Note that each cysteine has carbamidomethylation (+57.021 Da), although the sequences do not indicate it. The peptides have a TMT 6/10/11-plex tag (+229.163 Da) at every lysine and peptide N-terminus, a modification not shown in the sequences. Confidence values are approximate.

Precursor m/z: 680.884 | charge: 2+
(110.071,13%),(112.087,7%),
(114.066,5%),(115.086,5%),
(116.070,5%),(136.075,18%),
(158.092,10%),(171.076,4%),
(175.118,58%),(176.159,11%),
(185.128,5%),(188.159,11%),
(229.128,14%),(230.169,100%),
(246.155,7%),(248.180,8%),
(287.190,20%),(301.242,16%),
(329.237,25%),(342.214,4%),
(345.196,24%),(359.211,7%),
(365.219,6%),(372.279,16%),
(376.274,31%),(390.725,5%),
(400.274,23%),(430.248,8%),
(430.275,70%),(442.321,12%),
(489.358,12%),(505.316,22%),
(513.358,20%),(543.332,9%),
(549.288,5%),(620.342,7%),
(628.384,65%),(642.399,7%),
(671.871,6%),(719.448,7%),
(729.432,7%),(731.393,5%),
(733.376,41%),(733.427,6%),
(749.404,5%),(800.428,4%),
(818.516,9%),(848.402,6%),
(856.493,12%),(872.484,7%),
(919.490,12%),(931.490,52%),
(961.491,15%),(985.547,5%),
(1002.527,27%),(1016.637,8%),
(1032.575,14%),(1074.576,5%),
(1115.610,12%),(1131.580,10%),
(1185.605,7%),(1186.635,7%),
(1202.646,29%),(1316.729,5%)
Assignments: immonium R-NH3 112.087, y(1)-NH3 158.092, y(1) 175.118, internal-AL 185.128, y(2)-NH3 229.128, cleaved tag 230.169, y(2) 246.155, b(1) 287.190, y(3)-NH3 342.214, a(2) 372.279, b(2) 400.274, y(4) 430.275, b(3) 513.358, b(4) 628.384, p-H2O(2+) 671.871, b(5) 729.432, y(7) 733.376, y(8) 848.402, b(7) 931.490, y(9) 961.491, b(8) 1002.527, y(10) 1074.576, b(9) 1115.610
Interpretation: GILDTSDALAR
Certainty: 99%
Modifications: only the fixed ones
Formula: C55[13C]4H102N15[15N]O20
Intensity explained: 58%
Cleavages seen: 9 of 10
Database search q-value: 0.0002
Species: Nematostella vectensis
Measured neutral mass: 1359.753 Da
Residues the ladder does not order: S6-D7

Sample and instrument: The material is from Nematostella vectensis. Conditions of this sample: material: decellularized mesoglea (extracellular matrix). Digest: trypsin. The mass spectrometer used for acquisition was Q Exactive.